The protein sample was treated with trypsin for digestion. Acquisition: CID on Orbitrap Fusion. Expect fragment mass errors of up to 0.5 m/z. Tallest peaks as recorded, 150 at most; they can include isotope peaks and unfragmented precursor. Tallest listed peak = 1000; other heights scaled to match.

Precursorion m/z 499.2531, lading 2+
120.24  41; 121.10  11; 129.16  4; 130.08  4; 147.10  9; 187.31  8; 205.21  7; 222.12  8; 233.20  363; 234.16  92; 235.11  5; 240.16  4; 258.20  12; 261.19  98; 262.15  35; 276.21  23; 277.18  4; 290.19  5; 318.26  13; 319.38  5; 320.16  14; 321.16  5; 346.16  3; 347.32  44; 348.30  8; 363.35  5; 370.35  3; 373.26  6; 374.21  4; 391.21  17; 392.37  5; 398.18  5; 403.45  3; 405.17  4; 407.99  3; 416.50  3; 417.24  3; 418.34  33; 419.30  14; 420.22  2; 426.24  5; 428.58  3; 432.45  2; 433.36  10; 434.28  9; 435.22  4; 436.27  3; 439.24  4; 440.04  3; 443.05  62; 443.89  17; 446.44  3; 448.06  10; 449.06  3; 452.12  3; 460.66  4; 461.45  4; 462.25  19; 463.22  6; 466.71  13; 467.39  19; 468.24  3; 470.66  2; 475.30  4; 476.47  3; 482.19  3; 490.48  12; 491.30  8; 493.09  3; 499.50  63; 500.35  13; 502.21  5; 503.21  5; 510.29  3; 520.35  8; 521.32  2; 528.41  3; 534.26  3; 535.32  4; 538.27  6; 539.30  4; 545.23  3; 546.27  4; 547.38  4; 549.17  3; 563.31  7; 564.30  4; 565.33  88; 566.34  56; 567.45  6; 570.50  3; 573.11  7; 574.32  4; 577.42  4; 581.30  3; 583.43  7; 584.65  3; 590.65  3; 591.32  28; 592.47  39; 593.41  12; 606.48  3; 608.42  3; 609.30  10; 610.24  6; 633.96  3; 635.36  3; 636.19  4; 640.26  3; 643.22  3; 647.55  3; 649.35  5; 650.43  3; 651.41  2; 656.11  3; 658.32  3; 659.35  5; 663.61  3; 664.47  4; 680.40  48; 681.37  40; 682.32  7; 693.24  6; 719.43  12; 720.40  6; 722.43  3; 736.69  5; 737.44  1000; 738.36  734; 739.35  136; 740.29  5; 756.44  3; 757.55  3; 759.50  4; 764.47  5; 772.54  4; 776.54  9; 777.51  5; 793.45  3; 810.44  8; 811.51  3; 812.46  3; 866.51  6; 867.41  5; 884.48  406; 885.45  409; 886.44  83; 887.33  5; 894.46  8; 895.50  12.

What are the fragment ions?
276.21 y2+ | 347.32 y3+ | 418.34 y4+ | 565.33 y5+ | 680.40 y6+ | 737.44 y7+ | 884.48 y8+ | 443.05 y8++ | 261.19 b2+ | 233.20 a2+ | 120.24 imm(F)

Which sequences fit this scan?
LFGDFAAEK, probability 0.99

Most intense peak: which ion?
Peak m/z 737.44 -> y7+: the last 7 residues (GDFAAEK), charge 1+.

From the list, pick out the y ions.
y2, y3, y4, y5, y6, y7 and y8.